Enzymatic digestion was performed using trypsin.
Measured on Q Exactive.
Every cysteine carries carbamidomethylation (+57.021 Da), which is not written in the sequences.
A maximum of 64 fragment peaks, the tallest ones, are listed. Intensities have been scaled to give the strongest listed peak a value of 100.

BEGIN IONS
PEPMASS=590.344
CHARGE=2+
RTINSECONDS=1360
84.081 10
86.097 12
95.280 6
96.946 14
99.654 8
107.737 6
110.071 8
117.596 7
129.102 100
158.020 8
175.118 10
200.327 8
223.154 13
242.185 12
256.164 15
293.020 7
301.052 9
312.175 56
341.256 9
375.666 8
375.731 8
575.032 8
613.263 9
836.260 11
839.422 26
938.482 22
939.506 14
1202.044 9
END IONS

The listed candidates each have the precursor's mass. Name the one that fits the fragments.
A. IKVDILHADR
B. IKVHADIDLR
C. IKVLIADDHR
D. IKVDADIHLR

(C)
Series b and y, matched ions: 4 for A, 4 for B, 6 for C and 4 for D.

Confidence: very strong
Annotated peaks: 175.118 (y1+) | 312.175 (y2+) | 613.263 (y5+) | 839.422 (y7+) | 938.482 (y8+) | 242.185 (b2+) | 341.256 (b3+) | 84.081 (imm K-NH3) | 86.097 (imm L/I) | 110.071 (imm H)